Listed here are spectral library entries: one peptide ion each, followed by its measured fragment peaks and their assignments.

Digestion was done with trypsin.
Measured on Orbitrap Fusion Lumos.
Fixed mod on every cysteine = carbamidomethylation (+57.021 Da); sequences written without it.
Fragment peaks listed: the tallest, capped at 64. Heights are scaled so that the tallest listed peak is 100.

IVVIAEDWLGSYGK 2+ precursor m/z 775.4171
    136.08: 6 [Y immonium]
    147.11: 6 [y1+]
    157.13: 8 [internal-IA-CO]
    175.12: 7
    185.13: 7 [internal-IA]
    185.16: 77 [a2+]
    187.14: 3
    199.14: 4 [internal-VV]
    201.09: 3 [internal-AE]
    204.13: 11 [y2+]
    211.14: 3
    213.16: 100 [b2+]
    215.14: 3
    226.12: 3
    243.13: 3
    267.21: 4
    272.17: 4
    274.12: 3 [internal-DW-CO]
    284.20: 6 [internal-VIA]
    300.17: 3 [internal-WL]
    302.11: 6 [internal-DW]
    312.23: 33 [b3+]
    314.17: 4 [internal-IAE]
    316.11: 6 [internal-AED]
    317.18: 8
    326.17: 5
    362.17: 3
    367.20: 15 [y3+]
    383.27: 3 [internal-VVIA]
    415.20: 5 [internal-DWL]
    429.20: 9 [internal-IAED]
    431.16: 4 [internal-EDW]
    450.23: 18
    454.23: 18 [y4+]
    474.20: 5
    493.24: 4 [y5-H2O+]
    502.19: 6 [internal-AEDW]
    511.25: 49 [y5+]
    528.27: 4
    587.29: 5
    612.34: 4
    615.28: 7
    624.33: 27 [y6+]
    672.31: 3
    686.35: 3
    696.34: 3
    714.34: 5
    731.37: 4
    757.38: 9
    758.37: 7
    759.33: 3
    810.42: 24 [y7+]
    823.44: 13
    913.50: 5
    925.45: 21 [y8+]
    983.47: 8
    1036.47: 5 [y9-H2O+]
    1054.48: 23 [y9+]
    1082.54: 5
    1107.51: 3 [y10-H2O+]
    1125.52: 61 [y10+]
    1210.59: 3
    1238.60: 30 [y11+]
    1337.67: 22 [y12+]
Confidence: very high

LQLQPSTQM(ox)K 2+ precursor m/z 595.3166
    110.07: 7
    129.07: 5
    129.10: 24 [y1-H2O+]
    130.09: 6 [y1-NH3+]
    131.12: 22
    132.08: 7
    147.11: 11 [y1+]
    157.13: 7
    175.12: 9
    185.16: 10
    204.13: 12
    217.08: 9
    225.12: 22 [b2-NH3+]
    226.08: 7
    240.10: 5
    242.15: 82 [b2+]
    243.11: 9
    245.08: 13
    258.11: 7
    294.15: 9 [y2+]
    353.18: 6
    354.18: 5 [y6++]
    355.23: 16 [b3+]
    358.15: 8
    381.18: 7
    414.20: 6 [internal-QPST]
    427.30: 9
    431.15: 12
    432.25: 12
    487.26: 6
    523.25: 6 [y4+]
    577.28: 5
    598.31: 9
    610.29: 6 [y5+]
    625.33: 5
    643.34: 79 [y6-CH4SO+]
    671.35: 16
    689.33: 6 [y6-H2O+]
    692.31: 29
    705.37: 8
    707.34: 100 [y6+]
    732.36: 6
    753.39: 5
    754.38: 20
    817.39: 8 [y7-H2O+]
    818.38: 18
    820.41: 7
    834.42: 8
    835.42: 5
    876.41: 9
    881.32: 12
    884.48: 24 [y8-CH4SO+]
    905.46: 18
    933.48: 6
    940.43: 5
    941.35: 46
    947.50: 10
    948.48: 31 [y8+]
    977.45: 13
    995.49: 6
    1053.44: 6
    1071.47: 66
    1154.56: 9
    1171.58: 11
Confidence: very high